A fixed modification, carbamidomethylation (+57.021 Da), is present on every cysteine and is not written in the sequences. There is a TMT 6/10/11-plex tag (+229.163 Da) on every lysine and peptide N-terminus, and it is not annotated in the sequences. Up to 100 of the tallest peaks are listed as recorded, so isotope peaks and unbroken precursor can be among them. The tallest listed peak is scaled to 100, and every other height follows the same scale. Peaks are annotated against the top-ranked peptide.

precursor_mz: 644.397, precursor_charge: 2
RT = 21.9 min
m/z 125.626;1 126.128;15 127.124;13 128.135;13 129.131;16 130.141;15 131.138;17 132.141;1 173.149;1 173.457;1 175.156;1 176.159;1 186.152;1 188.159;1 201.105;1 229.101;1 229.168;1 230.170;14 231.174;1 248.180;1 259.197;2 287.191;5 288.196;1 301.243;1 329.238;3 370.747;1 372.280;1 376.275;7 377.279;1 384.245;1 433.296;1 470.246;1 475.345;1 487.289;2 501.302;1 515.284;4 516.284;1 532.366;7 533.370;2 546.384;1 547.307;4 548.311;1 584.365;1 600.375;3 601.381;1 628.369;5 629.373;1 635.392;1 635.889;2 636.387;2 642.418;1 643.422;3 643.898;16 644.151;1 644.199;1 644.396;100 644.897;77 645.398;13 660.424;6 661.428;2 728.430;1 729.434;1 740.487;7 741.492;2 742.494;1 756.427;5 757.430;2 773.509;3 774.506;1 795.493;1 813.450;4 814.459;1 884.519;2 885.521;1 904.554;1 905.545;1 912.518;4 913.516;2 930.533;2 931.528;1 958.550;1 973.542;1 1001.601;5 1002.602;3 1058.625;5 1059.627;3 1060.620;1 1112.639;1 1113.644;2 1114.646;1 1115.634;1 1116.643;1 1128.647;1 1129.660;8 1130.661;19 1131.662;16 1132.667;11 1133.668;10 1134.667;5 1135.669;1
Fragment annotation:
  376.275 y1
  475.345 y2
  532.366 y3
  660.424 y4
  773.509 y5
  904.554 y6
  1001.601 y7
  501.302 y7^2
  287.191 b1
  384.245 b2
  515.284 b3
  628.369 b4
  756.427 b5
  813.450 b6
  912.518 b7
  642.418 y4-18
  259.197 a1
  487.289 a3
  600.375 a4
  728.430 a5
  884.519 a7
  635.392 prec-18^2
  635.889 prec-17^2
  644.396 prec^2
  470.246 int PMLQ
  230.170 whole tag
  126.128 tag reporter
  127.124 tag reporter
  128.135 tag reporter
  129.131 tag reporter
  130.141 tag reporter
  131.138 tag reporter
  132.141 tag reporter 13C
  231.174 whole tag 13C
  288.196 b1 13C
  377.279 y1 13C
  516.284 b3 13C
  533.370 y3 13C
  601.381 a4 13C
  629.373 b4 13C
  636.387 prec-17^2 13C
  644.897 prec^2 13C
  645.398 prec^2 13C2
  661.428 y4 13C
  729.434 a5 13C
  757.430 b5 13C
  774.506 y5 13C
  814.459 b6 13C
  885.521 a7 13C
  913.516 b7 13C
  1002.602 y7 13C
Putative peptide: GPMLQGVK, 99%
Calculated mass: 1286.7786 Da
Intensity explained: 73%
Cleavages seen: 7 of 7
Neutral mass: 1286.779 Da
Order not fixed by the main ion series: none

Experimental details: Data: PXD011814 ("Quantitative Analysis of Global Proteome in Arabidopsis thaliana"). Sample from Arabidopsis thaliana. The enzyme used for digestion was trypsin. Instrument: Q Exactive, HCD.